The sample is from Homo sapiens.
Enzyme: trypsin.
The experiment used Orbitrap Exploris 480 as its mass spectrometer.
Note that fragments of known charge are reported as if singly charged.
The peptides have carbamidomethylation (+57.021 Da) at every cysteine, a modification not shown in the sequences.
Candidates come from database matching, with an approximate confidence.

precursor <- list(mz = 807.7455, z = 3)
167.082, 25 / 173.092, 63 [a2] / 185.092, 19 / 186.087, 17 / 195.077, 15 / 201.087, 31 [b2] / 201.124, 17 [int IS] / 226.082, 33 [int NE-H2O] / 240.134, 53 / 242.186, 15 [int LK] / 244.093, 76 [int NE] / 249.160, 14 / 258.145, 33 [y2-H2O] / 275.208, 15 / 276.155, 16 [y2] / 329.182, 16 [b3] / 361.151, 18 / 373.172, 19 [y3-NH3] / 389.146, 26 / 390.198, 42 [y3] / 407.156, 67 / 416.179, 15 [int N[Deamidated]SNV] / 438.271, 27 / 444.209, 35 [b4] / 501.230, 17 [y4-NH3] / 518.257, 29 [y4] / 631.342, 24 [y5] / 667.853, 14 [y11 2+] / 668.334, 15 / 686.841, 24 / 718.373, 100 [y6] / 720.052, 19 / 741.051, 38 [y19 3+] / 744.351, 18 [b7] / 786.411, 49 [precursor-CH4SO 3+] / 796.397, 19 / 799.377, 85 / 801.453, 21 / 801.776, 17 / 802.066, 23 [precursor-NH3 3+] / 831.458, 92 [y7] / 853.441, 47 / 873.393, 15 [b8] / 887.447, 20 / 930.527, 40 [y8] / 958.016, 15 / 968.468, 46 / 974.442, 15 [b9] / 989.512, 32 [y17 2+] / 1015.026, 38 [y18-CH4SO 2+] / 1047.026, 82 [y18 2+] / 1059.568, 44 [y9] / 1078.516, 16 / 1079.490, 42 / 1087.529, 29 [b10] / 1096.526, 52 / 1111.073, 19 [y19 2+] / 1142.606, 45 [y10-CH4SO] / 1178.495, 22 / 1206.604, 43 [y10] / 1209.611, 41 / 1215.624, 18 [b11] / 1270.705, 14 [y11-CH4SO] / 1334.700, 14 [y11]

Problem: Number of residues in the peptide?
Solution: 21 residues.

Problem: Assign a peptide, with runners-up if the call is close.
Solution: AEKN[Deamidated]SNVETLKM[Oxidation]EVISLQNEK
Chance of being right: 98%